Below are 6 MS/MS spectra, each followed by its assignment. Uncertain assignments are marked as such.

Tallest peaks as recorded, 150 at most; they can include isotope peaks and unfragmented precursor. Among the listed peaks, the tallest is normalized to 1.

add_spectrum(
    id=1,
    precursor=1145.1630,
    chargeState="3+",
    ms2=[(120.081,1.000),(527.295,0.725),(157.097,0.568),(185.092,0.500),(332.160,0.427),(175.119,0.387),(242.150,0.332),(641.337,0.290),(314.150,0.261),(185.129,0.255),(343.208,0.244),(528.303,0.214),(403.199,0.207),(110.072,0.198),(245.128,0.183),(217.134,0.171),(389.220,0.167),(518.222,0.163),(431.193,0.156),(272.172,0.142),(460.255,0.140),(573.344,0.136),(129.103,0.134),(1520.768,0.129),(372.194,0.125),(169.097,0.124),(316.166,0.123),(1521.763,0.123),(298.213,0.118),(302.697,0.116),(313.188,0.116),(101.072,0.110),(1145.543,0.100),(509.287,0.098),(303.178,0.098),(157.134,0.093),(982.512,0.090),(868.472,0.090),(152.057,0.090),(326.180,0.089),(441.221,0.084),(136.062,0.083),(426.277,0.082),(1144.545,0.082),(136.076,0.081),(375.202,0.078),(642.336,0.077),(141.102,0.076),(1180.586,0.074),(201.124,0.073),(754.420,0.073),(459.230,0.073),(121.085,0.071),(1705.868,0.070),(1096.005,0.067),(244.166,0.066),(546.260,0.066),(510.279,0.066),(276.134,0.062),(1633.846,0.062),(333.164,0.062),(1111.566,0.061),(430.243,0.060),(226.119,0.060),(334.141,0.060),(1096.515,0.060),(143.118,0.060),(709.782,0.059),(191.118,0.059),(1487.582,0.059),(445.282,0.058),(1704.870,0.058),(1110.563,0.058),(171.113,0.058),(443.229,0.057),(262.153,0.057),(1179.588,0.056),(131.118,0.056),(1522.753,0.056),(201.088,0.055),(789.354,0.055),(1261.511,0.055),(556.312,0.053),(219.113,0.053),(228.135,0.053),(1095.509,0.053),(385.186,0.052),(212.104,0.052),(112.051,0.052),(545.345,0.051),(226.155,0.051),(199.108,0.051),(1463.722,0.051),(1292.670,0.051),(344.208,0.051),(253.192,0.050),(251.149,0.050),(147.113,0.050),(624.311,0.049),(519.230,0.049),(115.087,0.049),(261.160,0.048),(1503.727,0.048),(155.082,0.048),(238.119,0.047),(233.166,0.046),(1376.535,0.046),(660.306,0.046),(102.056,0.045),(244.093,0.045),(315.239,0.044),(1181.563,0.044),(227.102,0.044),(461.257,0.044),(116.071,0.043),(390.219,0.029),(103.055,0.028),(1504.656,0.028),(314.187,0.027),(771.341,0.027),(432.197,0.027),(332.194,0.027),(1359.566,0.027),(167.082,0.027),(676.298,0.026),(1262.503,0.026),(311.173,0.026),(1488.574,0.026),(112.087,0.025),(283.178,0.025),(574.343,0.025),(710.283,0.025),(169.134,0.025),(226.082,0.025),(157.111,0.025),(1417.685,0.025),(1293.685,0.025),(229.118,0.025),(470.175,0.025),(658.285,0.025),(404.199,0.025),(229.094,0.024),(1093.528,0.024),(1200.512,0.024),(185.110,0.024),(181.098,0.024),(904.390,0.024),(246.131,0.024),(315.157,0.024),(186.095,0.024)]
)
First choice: SPFADGTS[Phospho]NGSYDHLALGGNLS[Phospho]QNNLNPSPAR via the M+2 peak
Conf.: 0.45
Competing matches: SPFADGTSNGS[Phospho]YDHLALGGNLS[Phospho]QNNLNPSPAR via the M+2 peak [0.30]; SPFADGT[Phospho]SNGSYDHLALGGNLS[Phospho]QNNLNPSPAR via the M+2 peak [0.20]
Measured neutral mass: 3432.467 Da (M+2 peak)
Marked peaks (top candidate): 175.119 (y1), 343.208 (y3), 430.243 (y4), 527.295 (y5), 641.337 (y6), 754.420 (y7), 868.472 (y8), 982.512 (y9), 1110.563 (y10), 185.092 (b2), 332.160 (b3), 403.199 (b4), 518.222 (b5), 676.298 (b7), 326.180 (y3-NH3), 509.287 (y5-H2O), 624.311 (y6-NH3), 1093.528 (y10-NH3), 1179.588 (y11-H3PO4), 1292.670 (y12-H3PO4), 1463.722 (y14-H3PO4), 1520.768 (y15-H3PO4), 1633.846 (y16-H3PO4), 1704.870 (y17-H3PO4), 167.082 (b2-H2O), 314.150 (b3-H2O), 385.186 (b4-H2O), 658.285 (b7-H2O), 709.782 (b14-H3PO4++), 157.097 (a2), 375.202 (a4), 141.102 (PA-CO internal), 143.118 (LG-CO internal), 157.134 (LA-CO internal), 169.097 (PA internal), 171.113 (LG internal), 185.129 (LA internal), 191.118 (FA-CO internal), 212.104 (NP internal), 217.134 (PF-CO internal), 219.113 (FA internal), 228.135 (NL internal), 229.094 (NN internal), 242.150 (ALG internal), 244.093 (ADG internal), 245.128 (PF internal), 251.149 (HL internal), 298.213 (LAL internal), 316.166 (PFA internal), 334.141 (FAD internal), 431.193 (PFAD internal), 101.072 (imm Q), 110.072 (imm H), 112.087 (imm R-NH3), 120.081 (imm F), 136.076 (imm Y), 121.085 (imm F isotope), 186.095 (b2 isotope), 246.131 (PF internal isotope), 333.164 (b3 isotope), 344.208 (y3 isotope), 404.199 (b4 isotope), 432.197 (PFAD internal isotope), 519.230 (b5 isotope), 528.303 (y5 isotope), 642.336 (y6 isotope), 710.283 (b14-H3PO4++ isotope), 1111.566 (y10 isotope), 1180.586 (y11-H3PO4 isotope), 1521.763 (y15-H3PO4 isotope), 1705.868 (y17-H3PO4 isotope)

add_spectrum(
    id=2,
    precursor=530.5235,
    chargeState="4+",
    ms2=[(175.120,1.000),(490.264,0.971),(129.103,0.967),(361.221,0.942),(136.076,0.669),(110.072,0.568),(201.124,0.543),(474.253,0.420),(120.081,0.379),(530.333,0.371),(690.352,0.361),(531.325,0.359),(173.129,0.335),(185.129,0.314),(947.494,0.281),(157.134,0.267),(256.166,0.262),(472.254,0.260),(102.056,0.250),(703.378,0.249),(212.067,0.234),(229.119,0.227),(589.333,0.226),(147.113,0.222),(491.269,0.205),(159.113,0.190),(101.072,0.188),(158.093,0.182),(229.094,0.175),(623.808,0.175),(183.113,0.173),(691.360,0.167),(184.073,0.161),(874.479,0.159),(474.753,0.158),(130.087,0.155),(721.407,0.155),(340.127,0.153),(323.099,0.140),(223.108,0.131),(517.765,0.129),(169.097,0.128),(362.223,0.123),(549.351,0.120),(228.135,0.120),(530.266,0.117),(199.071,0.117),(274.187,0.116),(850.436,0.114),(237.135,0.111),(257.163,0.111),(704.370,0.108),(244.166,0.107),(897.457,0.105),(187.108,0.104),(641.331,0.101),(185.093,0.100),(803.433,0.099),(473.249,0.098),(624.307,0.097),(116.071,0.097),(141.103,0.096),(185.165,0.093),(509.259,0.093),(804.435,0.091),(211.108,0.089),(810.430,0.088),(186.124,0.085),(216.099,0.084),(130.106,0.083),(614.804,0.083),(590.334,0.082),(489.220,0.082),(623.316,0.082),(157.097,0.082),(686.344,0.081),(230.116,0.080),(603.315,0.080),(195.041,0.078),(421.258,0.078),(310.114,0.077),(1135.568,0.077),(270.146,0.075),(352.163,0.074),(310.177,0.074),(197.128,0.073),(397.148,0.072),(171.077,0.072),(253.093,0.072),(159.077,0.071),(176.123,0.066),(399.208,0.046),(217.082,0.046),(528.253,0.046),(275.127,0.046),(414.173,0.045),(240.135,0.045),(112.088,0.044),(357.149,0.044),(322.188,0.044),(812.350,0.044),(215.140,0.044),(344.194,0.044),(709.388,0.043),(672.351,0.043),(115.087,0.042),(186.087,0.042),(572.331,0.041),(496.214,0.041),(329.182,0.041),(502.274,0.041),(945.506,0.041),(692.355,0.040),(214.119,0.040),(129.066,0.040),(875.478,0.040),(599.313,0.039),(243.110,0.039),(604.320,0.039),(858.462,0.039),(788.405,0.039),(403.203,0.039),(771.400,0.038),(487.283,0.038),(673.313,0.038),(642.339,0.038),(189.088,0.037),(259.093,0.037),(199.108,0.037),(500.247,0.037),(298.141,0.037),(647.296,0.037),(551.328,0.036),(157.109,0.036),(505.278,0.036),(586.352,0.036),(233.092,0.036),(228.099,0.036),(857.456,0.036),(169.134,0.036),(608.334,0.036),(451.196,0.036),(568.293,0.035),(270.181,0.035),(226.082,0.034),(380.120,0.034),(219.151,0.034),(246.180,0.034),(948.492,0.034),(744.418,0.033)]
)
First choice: NNQGVIVHHVDTTNVESVR via the M+1 peak
Conf.: 0.99
Competing matches: none found
Measured neutral mass: 2118.065 Da (M+1 peak)
Marked peaks: 175.120 (y1), 274.187 (y2), 361.221 (y3), 490.264 (y4), 589.333 (y5), 703.378 (y6), 803.433 (y14++), 945.506 (y17++), 229.094 (b2), 357.149 (b3), 414.173 (b4), 157.109 (y1-H2O), 158.093 (y1-NH3), 257.163 (y2-NH3), 344.194 (y3-NH3), 472.254 (y4-H2O), 686.344 (y6-NH3), 212.067 (b2-NH3), 340.127 (b3-NH3), 397.148 (b4-NH3), 496.214 (b5-NH3), 270.181 (GVI internal), 352.163 (HVD internal), 487.283 (IVHH internal), 489.220 (HHVD internal), 101.072 (imm Q), 102.056 (imm E), 110.072 (imm H), 112.088 (imm R-NH3), 176.123 (y1 isotope), 362.223 (y3 isotope), 491.269 (y4 isotope), 590.334 (y5 isotope)

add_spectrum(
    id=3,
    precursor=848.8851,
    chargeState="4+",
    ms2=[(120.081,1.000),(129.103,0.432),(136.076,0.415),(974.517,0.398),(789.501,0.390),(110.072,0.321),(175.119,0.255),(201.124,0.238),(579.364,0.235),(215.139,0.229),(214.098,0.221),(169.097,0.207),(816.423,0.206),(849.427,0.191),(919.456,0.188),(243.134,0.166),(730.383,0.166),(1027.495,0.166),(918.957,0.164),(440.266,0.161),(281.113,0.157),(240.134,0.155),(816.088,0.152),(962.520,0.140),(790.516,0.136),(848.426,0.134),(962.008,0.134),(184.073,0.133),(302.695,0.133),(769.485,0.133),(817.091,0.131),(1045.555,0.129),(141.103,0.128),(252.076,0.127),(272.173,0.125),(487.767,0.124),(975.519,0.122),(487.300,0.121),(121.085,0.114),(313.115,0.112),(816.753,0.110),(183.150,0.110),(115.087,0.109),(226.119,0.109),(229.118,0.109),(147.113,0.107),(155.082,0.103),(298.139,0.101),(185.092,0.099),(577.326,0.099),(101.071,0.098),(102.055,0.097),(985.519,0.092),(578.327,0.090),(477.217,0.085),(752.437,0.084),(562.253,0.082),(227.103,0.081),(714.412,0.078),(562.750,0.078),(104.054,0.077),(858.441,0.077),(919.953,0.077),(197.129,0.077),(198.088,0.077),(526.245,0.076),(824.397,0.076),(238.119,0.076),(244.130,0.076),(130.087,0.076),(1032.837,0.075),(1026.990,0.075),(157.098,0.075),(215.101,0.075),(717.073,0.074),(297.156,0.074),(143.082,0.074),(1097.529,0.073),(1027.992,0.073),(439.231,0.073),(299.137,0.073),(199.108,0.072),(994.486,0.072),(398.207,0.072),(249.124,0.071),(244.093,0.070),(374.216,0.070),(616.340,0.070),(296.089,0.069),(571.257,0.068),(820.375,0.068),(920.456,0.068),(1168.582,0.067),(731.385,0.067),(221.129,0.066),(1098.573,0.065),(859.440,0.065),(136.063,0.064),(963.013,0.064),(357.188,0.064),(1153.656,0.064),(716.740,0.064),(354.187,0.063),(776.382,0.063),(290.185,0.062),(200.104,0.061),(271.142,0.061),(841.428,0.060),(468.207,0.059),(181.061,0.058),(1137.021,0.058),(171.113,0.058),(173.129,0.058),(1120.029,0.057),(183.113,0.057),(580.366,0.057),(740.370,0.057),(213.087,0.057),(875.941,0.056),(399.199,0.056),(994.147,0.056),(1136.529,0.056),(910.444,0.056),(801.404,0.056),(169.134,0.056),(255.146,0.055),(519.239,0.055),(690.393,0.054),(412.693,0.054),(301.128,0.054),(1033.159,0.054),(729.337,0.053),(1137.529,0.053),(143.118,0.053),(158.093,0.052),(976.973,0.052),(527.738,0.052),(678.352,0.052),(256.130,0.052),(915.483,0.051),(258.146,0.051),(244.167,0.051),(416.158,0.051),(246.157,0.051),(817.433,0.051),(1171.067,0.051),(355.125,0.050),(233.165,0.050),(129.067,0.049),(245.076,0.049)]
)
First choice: S[Phospho]QDAFRHETSVTDSPRPSFSGYQNELQAR via the M+2 peak
Conf.: 0.98
Competing matches: none found
Measured neutral mass: 3391.511 Da (M+2 peak)
Marked peaks: 175.119 (y1), 246.157 (y2), 374.216 (y3), 487.300 (y4), 616.340 (y5), 730.383 (y6), 858.441 (y7), 918.957 (y16++), 1026.990 (y18++), 1120.029 (y20++), 994.147 (y26+++), 158.093 (y1-NH3), 357.188 (y3-NH3), 910.444 (y16-NH3++), 198.088 (b2-H3PO4), 313.115 (b3-H3PO4), 412.693 (b7-H3PO4++), 477.217 (b8-H3PO4++), 527.738 (b9-H3PO4++), 571.257 (b10-H3PO4++), 1136.529 (b21-H3PO4++), 101.071 (imm Q), 102.055 (imm E), 110.072 (imm H), 120.081 (imm F), 136.076 (imm Y), 121.085 (imm F isotope), 731.385 (y6 isotope), 859.440 (y7 isotope), 919.456 (y16++ isotope), 919.953 (y16++ 2nd isotope), 920.456 (y16++ 3rd isotope), 994.486 (y26+++ isotope), 1027.495 (y18++ isotope), 1027.992 (y18++ 2nd isotope), 1137.021 (b21-H3PO4++ isotope), 1137.529 (b21-H3PO4++ 2nd isotope)

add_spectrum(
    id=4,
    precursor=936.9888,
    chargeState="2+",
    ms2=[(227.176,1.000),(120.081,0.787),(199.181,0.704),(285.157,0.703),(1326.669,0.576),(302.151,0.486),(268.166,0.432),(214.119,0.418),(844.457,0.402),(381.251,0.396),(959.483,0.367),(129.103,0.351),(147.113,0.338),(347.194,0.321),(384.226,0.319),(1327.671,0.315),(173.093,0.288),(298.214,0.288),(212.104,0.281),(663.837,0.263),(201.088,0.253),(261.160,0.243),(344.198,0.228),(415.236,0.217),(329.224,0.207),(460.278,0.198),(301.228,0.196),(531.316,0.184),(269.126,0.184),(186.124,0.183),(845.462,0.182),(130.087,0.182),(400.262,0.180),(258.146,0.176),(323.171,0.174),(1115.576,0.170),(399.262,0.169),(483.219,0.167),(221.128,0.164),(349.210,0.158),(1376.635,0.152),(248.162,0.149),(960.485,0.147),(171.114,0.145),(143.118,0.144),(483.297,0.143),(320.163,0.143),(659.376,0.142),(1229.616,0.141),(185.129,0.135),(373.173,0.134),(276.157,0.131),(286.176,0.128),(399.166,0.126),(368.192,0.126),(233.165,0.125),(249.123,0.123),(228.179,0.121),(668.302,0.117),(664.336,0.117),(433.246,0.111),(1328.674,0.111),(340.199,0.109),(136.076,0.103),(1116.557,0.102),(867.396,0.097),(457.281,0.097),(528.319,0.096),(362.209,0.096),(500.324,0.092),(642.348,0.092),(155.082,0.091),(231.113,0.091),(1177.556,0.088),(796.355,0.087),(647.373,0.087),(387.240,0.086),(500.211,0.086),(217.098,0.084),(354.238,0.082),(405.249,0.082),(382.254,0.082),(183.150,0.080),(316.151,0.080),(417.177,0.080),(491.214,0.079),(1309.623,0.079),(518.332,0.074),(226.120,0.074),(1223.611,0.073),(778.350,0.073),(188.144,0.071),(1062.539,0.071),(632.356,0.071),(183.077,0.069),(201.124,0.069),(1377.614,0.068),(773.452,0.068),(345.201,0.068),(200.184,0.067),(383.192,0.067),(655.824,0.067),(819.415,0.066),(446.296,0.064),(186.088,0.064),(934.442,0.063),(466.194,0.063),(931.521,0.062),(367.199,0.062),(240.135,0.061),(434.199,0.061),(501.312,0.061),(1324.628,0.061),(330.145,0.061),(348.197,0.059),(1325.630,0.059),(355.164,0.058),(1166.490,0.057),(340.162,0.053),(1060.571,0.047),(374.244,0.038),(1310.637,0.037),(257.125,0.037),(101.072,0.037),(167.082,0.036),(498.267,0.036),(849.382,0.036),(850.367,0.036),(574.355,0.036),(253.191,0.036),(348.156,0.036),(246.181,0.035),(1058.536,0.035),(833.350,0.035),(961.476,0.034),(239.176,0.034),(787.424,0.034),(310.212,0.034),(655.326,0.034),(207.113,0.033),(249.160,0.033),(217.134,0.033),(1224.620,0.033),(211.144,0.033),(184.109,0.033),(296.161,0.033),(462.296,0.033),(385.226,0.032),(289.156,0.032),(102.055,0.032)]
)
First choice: LLATFPNGVDGQQALAEK via the M+1 peak
Conf.: 0.99
Competing matches: none found
Measured neutral mass: 1871.963 Da (M+1 peak)
Marked peaks: 147.113 (y1), 276.157 (y2), 347.194 (y3), 460.278 (y4), 531.316 (y5), 659.376 (y6), 844.457 (y8), 959.483 (y9), 1115.576 (y11), 1229.616 (y12), 1326.669 (y13), 663.837 (y13++), 227.176 (b2), 298.214 (b3), 399.262 (b4), 129.103 (y1-H2O), 130.087 (y1-NH3), 258.146 (y2-H2O), 642.348 (y6-NH3), 655.326 (y13-NH3++), 381.251 (b4-H2O), 528.319 (b5-H2O), 199.181 (a2), 268.166 (LAT-H2O internal), 269.126 (PNG internal), 286.176 (LAT internal), 302.151 (ATF-H2O internal), 320.163 (ATF internal), 368.192 (PNGV internal), 384.226 (QALA internal), 433.246 (LATF internal), 483.219 (PNGVD internal), 101.072 (imm Q), 102.055 (imm E), 120.081 (imm F), 200.184 (a2 isotope), 228.179 (b2 isotope), 348.197 (y3 isotope), 382.254 (b4-H2O isotope), 385.226 (QALA internal isotope), 655.824 (y13-NH3++ isotope), 664.336 (y13++ isotope), 845.462 (y8 isotope), 960.485 (y9 isotope), 1327.671 (y13 isotope), 1328.674 (y13 2nd isotope)

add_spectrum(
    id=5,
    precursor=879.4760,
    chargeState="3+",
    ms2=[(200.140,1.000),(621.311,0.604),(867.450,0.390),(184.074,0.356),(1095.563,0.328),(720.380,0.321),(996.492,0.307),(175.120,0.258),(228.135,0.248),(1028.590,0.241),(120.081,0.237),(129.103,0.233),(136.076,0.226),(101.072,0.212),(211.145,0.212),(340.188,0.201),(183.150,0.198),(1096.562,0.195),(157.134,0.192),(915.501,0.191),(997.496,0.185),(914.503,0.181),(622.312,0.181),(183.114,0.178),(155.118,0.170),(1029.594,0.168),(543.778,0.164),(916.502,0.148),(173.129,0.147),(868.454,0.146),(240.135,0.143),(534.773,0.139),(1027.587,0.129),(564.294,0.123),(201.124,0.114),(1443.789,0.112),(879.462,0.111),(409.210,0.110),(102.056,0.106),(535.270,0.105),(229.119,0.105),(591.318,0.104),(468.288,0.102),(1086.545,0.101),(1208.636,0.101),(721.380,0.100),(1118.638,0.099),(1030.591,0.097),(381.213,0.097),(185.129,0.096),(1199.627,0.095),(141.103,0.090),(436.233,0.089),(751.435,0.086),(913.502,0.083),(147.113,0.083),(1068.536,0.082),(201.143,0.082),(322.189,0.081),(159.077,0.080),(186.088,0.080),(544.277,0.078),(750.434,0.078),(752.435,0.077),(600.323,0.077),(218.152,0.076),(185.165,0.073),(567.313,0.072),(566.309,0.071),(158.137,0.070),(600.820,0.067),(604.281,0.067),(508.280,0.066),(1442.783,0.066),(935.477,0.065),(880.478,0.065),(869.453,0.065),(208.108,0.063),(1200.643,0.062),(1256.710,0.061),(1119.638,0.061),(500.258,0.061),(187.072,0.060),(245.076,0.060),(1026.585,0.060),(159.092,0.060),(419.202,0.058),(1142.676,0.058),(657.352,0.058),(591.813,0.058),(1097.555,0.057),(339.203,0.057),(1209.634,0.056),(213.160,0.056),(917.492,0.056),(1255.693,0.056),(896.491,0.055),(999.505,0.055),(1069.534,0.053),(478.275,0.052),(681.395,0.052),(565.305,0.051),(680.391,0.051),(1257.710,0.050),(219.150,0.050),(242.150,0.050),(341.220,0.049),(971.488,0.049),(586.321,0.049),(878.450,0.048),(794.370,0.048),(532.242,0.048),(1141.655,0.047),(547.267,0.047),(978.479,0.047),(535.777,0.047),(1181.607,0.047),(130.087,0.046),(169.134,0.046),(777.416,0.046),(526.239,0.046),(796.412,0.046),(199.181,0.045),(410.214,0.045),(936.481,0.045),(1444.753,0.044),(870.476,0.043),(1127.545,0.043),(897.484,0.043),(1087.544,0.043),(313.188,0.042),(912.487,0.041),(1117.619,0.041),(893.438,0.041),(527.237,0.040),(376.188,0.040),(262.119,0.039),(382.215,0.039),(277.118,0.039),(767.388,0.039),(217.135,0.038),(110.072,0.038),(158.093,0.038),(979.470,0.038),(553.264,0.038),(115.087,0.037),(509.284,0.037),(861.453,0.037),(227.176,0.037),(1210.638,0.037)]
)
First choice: NIPLEKPFTGESLIVEFVGQNFR via the M+2 peak
Conf.: 0.99
Competing matches: none found
Measured neutral mass: 2635.406 Da (M+2 peak)
Marked peaks: 175.120 (y1), 322.189 (y2), 436.233 (y3), 564.294 (y4), 621.311 (y5), 720.380 (y6), 867.450 (y7), 996.492 (y8), 1095.563 (y9), 1208.636 (y10), 228.135 (b2), 567.313 (b5), 657.352 (b12++), 158.093 (y1-NH3), 419.202 (y3-NH3), 547.267 (y4-NH3), 604.281 (y5-NH3), 978.479 (y8-H2O), 979.470 (y8-NH3), 339.203 (b6-H2O++), 200.140 (a2), 340.188 (PLE internal), 376.188 (VEF internal), 532.242 (PFTGE internal), 101.072 (imm Q), 102.056 (imm E), 120.081 (imm F), 201.143 (a2 isotope), 622.312 (y5 isotope), 721.380 (y6 isotope), 868.454 (y7 isotope), 869.453 (y7 2nd isotope), 997.496 (y8 isotope), 1096.562 (y9 isotope), 1209.634 (y10 isotope), 1210.638 (y10 2nd isotope)

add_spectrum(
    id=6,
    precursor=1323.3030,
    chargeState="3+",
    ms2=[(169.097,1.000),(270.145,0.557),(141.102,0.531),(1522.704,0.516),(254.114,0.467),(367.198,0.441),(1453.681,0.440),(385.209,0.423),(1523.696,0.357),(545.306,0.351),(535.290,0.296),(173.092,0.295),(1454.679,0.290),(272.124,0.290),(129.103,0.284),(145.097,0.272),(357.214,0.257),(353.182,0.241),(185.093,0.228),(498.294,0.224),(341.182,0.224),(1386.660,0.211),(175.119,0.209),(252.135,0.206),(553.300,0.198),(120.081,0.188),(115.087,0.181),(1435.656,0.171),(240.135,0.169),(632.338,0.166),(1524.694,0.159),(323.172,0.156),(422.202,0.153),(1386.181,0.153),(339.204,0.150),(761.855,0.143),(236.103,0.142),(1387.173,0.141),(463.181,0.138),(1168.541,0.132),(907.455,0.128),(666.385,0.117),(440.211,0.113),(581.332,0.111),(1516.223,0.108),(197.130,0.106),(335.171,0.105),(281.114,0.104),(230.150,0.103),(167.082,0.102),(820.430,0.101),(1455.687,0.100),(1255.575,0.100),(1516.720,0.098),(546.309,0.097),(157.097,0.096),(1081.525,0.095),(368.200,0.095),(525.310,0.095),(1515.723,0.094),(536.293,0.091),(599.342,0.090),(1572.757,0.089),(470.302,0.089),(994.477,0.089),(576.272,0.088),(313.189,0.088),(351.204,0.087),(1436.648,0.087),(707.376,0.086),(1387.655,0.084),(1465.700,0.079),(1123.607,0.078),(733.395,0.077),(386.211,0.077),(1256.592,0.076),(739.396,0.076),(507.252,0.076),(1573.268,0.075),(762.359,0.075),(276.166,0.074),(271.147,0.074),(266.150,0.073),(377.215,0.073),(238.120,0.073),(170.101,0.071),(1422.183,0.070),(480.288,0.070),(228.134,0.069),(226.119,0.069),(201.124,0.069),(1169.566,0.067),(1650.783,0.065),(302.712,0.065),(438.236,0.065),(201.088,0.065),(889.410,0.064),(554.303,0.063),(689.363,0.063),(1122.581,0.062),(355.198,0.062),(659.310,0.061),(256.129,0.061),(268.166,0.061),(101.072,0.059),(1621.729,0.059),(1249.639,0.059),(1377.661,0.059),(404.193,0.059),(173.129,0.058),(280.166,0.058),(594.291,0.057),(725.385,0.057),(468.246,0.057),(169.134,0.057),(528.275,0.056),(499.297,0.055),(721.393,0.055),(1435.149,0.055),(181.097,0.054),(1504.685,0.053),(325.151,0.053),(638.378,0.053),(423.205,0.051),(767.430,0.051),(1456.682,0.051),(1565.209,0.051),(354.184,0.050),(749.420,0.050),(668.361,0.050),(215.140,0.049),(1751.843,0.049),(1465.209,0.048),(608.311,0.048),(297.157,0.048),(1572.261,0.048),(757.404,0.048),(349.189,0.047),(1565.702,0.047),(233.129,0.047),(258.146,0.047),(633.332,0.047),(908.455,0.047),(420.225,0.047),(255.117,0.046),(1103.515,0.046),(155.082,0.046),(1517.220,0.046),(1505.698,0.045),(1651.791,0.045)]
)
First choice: TAPAPSSIITSAPYSDLTETLTKS[Phospho]PTSSSSSSTSPATTR via the M+2 peak
Conf.: 0.95
Competing matches: none found
Measured neutral mass: 3966.887 Da (M+2 peak)
Marked peaks: 175.119 (y1), 276.166 (y2), 377.215 (y3), 545.306 (y5), 632.338 (y6), 733.395 (y7), 367.198 (y7++), 820.430 (y8), 907.455 (y9), 994.477 (y10), 1081.525 (y11), 1168.541 (y12), 1255.575 (y13), 1453.681 (y15), 1435.149 (y27++), 173.092 (b2), 270.145 (b3), 341.182 (b4), 438.236 (b5), 725.385 (b8), 528.275 (y5-NH3), 576.272 (y12-NH3++), 1435.656 (y15-H2O), 1522.704 (y16-H3PO4), 761.855 (y16-H3PO4++), 1650.783 (y17-H3PO4), 1751.843 (y18-H3PO4), 1386.181 (y27-H3PO4++), 1465.209 (y29-H3PO4++), 1515.723 (y30-H3PO4++), 1572.261 (y31-H3PO4++), 155.082 (b2-H2O), 252.135 (b3-H2O), 323.172 (b4-H2O), 420.225 (b5-H2O), 507.252 (b6-H2O), 594.291 (b7-H2O), 707.376 (b8-H2O), 1565.209 (b31-NH3++), 145.097 (a2), 313.189 (a4), 238.120 (APS-H2O internal), 240.135 (APA internal), 254.114 (PSS-H2O internal), 256.129 (APS internal), 266.150 (PAP internal), 272.124 (PSS internal), 353.182 (PAPS internal), 385.209 (PSSI internal), 463.181 (PYSD internal), 498.294 (PSSII internal), 553.300 (PAPSSI internal), 599.342 (PSSIIT internal), 255.117 (PSS-H2O internal isotope), 271.147 (b3 isotope), 354.184 (PAPS internal isotope), 386.211 (PSSI internal isotope), 499.297 (PSSII internal isotope), 546.309 (y5 isotope), 554.303 (PAPSSI internal isotope), 762.359 (y16-H3PO4++ isotope), 908.455 (y9 isotope), 1436.648 (y15-H2O isotope), 1454.679 (y15 isotope), 1455.687 (y15 2nd isotope), 1456.682 (y15 3rd isotope), 1465.700 (y29-H3PO4++ isotope), 1516.223 (y30-H3PO4++ isotope), 1516.720 (y30-H3PO4++ 2nd isotope), 1517.220 (y30-H3PO4++ 3rd isotope), 1523.696 (y16-H3PO4 isotope), 1524.694 (y16-H3PO4 2nd isotope), 1565.702 (b31-NH3++ isotope), 1572.757 (y31-H3PO4++ isotope), 1573.268 (y31-H3PO4++ 2nd isotope), 1651.791 (y17-H3PO4 isotope)

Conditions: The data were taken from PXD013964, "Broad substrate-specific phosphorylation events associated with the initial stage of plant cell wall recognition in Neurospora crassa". Organism of origin: Neurospora crassa. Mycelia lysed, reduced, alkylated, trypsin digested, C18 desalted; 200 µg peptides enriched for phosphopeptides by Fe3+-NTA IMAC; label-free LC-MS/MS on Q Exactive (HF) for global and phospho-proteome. Proteins were digested with trypsin.